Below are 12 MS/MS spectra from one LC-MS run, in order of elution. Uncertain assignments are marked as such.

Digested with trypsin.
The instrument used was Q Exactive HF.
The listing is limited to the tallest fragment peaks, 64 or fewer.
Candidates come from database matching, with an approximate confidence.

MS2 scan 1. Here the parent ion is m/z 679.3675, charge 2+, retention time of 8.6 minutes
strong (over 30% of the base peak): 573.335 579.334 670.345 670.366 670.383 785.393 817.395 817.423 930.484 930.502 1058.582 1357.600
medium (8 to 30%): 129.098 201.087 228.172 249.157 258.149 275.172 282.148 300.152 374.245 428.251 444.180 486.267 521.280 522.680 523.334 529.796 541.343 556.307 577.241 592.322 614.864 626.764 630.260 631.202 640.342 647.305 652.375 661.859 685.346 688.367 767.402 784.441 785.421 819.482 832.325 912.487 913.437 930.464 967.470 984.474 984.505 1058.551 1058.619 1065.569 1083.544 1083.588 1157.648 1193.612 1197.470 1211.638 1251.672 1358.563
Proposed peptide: EAVKLEDQAVQK
Probability: 99%
Precursor error: -3.3 ppm
Share of listed intensity explained: 62%
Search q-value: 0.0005
Matched peaks: 201.087 b2+, 228.172 internal VK, 258.149 y2-NH3+, 275.172 y2+, 282.148 b3-H2O+, 300.152 b3+, 374.245 y3+, 428.251 b4+, 521.280 y9-NH3++, 523.334 b5-H2O+, 529.796 y9++, 541.343 b5+, 556.307 y5-NH3+, 573.335 y5+, 579.334 y10++, 652.375 b6-H2O+, 670.345 y6-H2O+, 670.366 precursor-H2O++, 670.383 b6+, 688.367 y6+, 767.402 b7-H2O+, 785.393 b7+, 817.395 y7+, 912.487 y8-H2O+, 930.484 y8+, 967.470 b9-NH3+, 984.505 b9+, 1058.582 y9+, 1065.569 b10-H2O+, 1083.588 b10+, 1157.648 y10+, 1193.612 b11-H2O+, 1211.638 b11+

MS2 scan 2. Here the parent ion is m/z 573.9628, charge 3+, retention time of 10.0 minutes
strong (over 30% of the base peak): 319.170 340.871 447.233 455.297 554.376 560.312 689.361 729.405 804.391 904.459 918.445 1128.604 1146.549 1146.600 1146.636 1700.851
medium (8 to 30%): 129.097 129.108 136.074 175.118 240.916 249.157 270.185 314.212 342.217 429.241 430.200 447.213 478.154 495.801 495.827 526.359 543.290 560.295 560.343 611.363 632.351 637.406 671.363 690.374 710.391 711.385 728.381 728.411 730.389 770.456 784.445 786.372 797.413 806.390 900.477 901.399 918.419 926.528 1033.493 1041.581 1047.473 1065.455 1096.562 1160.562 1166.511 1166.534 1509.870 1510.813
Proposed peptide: GKGVLVTM[+15.9949]NDEIQSGR
Probability: 99%
Precursor error: +2.6 ppm
Share of listed intensity explained: 43%
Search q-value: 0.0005
Matched peaks: 175.118 y1+, 319.170 y3+, 342.217 b4+, 430.200 y4-NH3+, 447.233 y4+, 455.297 b5+, 543.290 y5-NH3+, 554.376 b6+, 560.312 y5+, 637.406 b7-H2O+, 689.361 y6+, 784.445 b8-H2O+, 786.372 y7-H2O+, 804.391 y7+, 901.399 y8-NH3+, 918.419 y8+, 1047.473 y9-H2O+, 1065.455 y9+, 1096.562 b11-CH4SO+, 1160.562 b11+, 1166.511 y10+

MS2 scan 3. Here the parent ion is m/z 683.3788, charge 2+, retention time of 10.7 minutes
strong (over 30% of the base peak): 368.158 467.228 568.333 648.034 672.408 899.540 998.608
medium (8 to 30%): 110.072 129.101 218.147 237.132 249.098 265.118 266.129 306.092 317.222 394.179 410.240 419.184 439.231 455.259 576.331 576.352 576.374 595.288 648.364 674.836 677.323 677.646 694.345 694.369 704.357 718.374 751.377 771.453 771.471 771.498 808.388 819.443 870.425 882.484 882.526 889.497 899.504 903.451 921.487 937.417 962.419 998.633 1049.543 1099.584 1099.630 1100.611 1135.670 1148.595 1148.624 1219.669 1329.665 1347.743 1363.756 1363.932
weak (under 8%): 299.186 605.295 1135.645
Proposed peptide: TEHVQVGGLQVAK
Probability: 99%
Precursor error: +1.3 ppm
Share of listed intensity explained: 55%
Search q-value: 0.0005
Matched peaks: 110.072 H immonium, 129.101 y1-H2O+, 218.147 y2+, 317.222 y3+, 368.158 b3+, 439.231 a4+, 467.228 b4+, 568.333 y11++, 595.288 b5+, 672.408 y7+, 677.323 b6-NH3+, 694.345 b6+, 751.377 b7+, 771.471 y8+, 808.388 b8+, 882.526 y9-NH3+, 899.540 y9+, 903.451 b9-H2O+, 921.487 b9+, 998.608 y10+, 1049.543 b10+, 1135.670 y11+, 1148.595 b11+, 1219.669 b12+

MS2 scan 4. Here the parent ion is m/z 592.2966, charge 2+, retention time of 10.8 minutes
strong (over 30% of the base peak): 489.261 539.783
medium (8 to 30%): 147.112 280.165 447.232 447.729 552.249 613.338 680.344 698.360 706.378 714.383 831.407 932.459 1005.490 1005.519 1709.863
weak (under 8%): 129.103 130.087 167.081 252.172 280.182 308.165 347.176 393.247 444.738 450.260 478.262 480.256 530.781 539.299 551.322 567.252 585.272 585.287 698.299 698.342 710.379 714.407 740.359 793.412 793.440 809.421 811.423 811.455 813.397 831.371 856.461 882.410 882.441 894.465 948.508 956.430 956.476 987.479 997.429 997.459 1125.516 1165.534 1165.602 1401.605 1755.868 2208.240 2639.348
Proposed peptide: no confident match

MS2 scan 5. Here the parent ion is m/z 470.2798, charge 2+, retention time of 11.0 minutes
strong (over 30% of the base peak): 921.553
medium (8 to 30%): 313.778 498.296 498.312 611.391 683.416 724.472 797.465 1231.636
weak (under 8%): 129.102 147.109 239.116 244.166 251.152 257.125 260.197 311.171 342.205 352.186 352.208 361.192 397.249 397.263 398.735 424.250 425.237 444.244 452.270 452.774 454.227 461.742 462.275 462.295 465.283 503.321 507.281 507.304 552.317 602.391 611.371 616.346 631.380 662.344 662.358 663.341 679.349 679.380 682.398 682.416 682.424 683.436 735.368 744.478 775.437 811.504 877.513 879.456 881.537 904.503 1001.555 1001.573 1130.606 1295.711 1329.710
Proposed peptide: QSLLTHLK
Probability: 90%
Precursor error: -10.5 ppm
Share of listed intensity explained: 18%
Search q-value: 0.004
Matched peaks: 129.102 y1-H2O+, 260.197 y2+, 311.171 b3-H2O+, 397.249 y3+, 424.250 b4-H2O+, 425.237 b4-NH3+, 498.296 y4+, 611.391 y5+, 662.358 b6-H2O+, 663.341 b6-NH3+, 724.472 y6+, 775.437 b7-H2O+, 811.504 y7+

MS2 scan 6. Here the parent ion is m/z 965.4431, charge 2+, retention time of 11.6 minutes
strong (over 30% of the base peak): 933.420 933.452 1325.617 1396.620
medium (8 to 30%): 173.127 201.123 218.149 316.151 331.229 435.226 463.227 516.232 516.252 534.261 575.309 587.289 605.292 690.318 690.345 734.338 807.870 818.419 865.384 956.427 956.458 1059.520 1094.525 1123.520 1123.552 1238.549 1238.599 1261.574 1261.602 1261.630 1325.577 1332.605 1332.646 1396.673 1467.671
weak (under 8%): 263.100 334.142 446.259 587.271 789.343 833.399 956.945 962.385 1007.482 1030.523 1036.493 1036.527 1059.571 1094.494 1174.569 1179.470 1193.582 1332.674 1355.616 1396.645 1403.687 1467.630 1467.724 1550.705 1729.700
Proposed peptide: TVDFAASDSAM[+15.9949]KDEDIAK
Probability: 99%
Precursor error: +2.2 ppm
Share of listed intensity explained: 45%
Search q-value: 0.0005
Matched peaks: 173.127 a2+, 201.123 b2+, 218.149 y2+, 263.100 internal DF, 316.151 b3+, 331.229 y3+, 446.259 y4+, 463.227 b4+, 516.252 b5-H2O+, 534.261 b5+, 575.309 y5+, 587.289 b6-H2O+, 605.292 b6+, 690.318 y6+, 734.338 y14++, 789.343 b8-H2O+, 807.870 y15++, 818.419 y7+, 865.384 y16++, 956.427 precursor-H2O++, 956.945 precursor-NH3++, 1036.493 y9+, 1123.520 y10+, 1238.549 y11+, 1325.577 y12+, 1396.620 y13+, 1467.671 y14+

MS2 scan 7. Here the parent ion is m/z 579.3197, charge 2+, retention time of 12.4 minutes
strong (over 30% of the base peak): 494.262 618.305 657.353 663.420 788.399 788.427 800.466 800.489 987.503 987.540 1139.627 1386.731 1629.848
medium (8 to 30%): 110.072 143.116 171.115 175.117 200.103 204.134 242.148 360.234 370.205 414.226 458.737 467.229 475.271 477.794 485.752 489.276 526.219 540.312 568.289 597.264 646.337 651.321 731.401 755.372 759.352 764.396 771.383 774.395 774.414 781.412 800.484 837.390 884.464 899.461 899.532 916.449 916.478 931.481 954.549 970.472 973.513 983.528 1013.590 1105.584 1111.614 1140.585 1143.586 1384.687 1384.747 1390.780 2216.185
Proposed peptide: AVAQGIEDAVGK
Probability: 70%
Matched peaks: 143.116 a2+, 171.115 b2+, 204.134 y2+, 242.148 b3+, 370.205 b4+, 458.737 y9++, 485.752 y10-NH3++, 489.276 y5+, 494.262 y10++, 540.312 b6+, 618.305 y6+, 731.401 y7+, 771.383 y8-NH3+, 788.427 y8+, 899.461 y9-NH3+, 916.478 y9+, 970.472 y10-NH3+, 987.503 y10+

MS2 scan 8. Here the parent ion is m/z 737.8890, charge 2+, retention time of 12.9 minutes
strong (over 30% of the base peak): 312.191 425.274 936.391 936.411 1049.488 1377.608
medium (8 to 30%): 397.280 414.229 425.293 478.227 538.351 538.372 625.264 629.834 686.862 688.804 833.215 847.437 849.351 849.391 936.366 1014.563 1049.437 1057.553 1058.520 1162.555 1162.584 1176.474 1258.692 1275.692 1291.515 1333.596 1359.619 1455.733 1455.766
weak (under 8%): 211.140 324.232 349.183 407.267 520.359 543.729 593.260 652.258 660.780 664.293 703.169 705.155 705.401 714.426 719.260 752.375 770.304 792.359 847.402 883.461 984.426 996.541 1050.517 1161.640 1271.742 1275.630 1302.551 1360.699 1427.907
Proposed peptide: no peptide assigned

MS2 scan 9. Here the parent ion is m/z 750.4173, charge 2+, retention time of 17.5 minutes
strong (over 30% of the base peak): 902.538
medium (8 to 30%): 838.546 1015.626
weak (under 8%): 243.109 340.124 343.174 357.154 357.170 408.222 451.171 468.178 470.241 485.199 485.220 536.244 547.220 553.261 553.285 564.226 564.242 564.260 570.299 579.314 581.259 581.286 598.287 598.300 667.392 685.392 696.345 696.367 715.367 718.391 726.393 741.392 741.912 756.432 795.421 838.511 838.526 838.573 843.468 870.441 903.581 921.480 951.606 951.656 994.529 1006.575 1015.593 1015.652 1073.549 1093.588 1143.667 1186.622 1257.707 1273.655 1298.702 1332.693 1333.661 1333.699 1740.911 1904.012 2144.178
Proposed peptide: GANNQIPIIM[+15.9949]LTAK
Probability: 90%
Precursor error: +1.5 ppm
Share of listed intensity explained: 46%
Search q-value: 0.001
Matched peaks: 243.109 b3+, 340.124 b4-NH3+, 357.154 b4+, 468.178 b5-NH3+, 570.299 a6+, 579.314 y5+, 581.259 b6-NH3+, 598.300 b6+, 685.392 internal PIIM[+15.9949]LT, 741.912 precursor-NH3++, 838.546 y8-CH4SO+, 902.538 y8+, 1015.626 y9+, 1143.667 y10+, 1257.707 y11+

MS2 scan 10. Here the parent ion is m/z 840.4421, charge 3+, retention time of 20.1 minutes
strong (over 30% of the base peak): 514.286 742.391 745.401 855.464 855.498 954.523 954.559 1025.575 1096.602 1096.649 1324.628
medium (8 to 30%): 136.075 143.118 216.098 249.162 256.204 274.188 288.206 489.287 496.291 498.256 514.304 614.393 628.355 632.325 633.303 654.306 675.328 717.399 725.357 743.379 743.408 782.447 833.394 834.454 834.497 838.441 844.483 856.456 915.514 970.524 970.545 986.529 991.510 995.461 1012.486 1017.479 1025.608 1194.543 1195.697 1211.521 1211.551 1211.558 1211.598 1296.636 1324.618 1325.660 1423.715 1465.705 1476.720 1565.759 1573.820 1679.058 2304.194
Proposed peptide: TNYSNPPTHGAAIVAAVLNNPELR
Probability: 90%
Precursor error: +4.6 ppm
Share of listed intensity explained: 48%
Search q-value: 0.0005
Matched peaks: 136.075 Y immonium, 216.098 b2+, 288.206 y2+, 496.291 y4-H2O+, 514.304 y4+, 654.306 b13-NH3++, 717.399 y14-NH3++, 725.357 y6-NH3+, 742.391 y6+, 838.441 y7-NH3+, 855.464 y7+, 954.523 y8+, 970.545 y19++, 1025.575 y9+, 1096.602 y10+, 1195.697 y11+, 1211.551 b12+, 1296.636 a13+, 1324.628 b13+, 1423.715 b14+, 1476.720 b15-H2O+, 1565.759 b16+, 2304.194 y22+

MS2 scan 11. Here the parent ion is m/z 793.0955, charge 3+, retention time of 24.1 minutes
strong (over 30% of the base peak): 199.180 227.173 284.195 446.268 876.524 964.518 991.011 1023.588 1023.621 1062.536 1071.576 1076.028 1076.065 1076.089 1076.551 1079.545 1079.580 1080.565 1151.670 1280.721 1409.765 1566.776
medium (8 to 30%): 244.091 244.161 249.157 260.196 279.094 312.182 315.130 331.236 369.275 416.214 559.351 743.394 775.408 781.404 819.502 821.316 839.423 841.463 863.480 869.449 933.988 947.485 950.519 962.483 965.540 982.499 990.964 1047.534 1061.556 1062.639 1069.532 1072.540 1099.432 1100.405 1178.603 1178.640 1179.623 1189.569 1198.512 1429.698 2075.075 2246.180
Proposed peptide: LLGINEAEQEEKFGFLLDALK
Probability: 99%
Precursor error: +2.9 ppm
Share of listed intensity explained: 43%
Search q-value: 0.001
Matched peaks: 199.180 a2+, 227.173 b2+, 244.091 internal NE, 260.196 y2+, 284.195 b3+, 315.130 internal NEA, 331.236 y3+, 446.268 y4+, 559.351 y5+, 819.502 y7+, 869.449 y15++, 876.524 y8+, 933.988 y16++, 982.499 y17-NH3++, 991.011 y17++, 1023.588 y9+, 1047.534 y18++, 1076.065 y19++, 1079.545 b10-H2O+, 1151.670 y10+, 1280.721 y11+, 1409.765 y12+, 2246.180 y20-H2O+

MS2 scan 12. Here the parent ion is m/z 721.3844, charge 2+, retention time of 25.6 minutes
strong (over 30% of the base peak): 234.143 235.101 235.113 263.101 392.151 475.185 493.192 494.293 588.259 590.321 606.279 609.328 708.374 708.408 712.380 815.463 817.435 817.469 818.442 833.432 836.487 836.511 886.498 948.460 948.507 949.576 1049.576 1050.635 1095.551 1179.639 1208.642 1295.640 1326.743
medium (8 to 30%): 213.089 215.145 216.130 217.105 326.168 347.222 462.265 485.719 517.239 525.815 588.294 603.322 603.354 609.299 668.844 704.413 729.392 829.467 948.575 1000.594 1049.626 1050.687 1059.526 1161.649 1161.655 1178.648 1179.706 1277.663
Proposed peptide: DFETLKVDFLSK
Probability: 99%
Precursor error: +2.9 ppm
Share of listed intensity explained: 53%
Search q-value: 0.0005
Source protein: Glutathione S-transferase class-mu 26 kDa isozyme (P08515)
Taxon: Schistosoma japonicum
Matched peaks: 216.130 y2-H2O+, 234.143 y2+, 263.101 b2+, 347.222 y3+, 392.151 b3+, 475.185 b4-H2O+, 493.192 b4+, 494.293 y4+, 525.815 y9++, 588.259 b5-H2O+, 606.279 b5+, 609.328 y5+, 712.380 precursor-H2O++, 833.432 b7+, 836.487 y7+, 948.460 b8+, 949.576 y8+, 1050.635 y9+, 1095.551 b9+, 1161.649 y10-H2O+, 1179.639 y10+, 1208.642 b10+, 1277.663 b11-H2O+, 1295.640 b11+, 1326.743 y11+